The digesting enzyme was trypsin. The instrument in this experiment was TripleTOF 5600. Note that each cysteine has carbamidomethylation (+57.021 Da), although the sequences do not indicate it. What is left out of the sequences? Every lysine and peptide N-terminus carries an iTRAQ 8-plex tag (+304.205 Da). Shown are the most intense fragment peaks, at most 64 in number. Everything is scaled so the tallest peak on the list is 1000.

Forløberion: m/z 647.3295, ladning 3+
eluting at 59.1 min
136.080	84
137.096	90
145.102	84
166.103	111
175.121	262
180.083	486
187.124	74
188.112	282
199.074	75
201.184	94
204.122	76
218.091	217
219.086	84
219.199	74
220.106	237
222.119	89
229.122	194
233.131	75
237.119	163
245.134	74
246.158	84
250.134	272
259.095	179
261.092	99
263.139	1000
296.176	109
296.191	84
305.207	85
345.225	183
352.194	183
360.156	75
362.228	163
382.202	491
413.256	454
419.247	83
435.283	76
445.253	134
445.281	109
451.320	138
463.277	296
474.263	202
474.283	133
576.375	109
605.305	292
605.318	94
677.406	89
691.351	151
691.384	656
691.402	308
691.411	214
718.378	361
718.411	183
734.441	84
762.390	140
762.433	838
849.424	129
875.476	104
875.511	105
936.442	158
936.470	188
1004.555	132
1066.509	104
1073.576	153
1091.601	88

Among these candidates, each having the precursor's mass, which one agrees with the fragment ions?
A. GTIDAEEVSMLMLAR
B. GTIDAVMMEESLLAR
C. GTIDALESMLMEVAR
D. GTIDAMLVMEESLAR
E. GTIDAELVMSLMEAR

C, peptide GTIDALESMLMEVAR.

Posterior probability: 99%
Fragment assignments: y1+ (175.121) | y4-NH3++ (229.122) | y2+ (246.158) | y3+ (345.225) | int(MEV) (360.156) | b1+ (362.228) | a2+ (435.283) | b2+ (463.277) | y4+ (474.263) | b3+ (576.375) | y5+ (605.305) | b4+ (691.384) | y6+ (718.378) | b5+ (762.433) | y7+ (849.424) | b6+ (875.511) | y8+ (936.470) | b7+ (1004.555) | b8-H2O+ (1073.576) | b8+ (1091.601)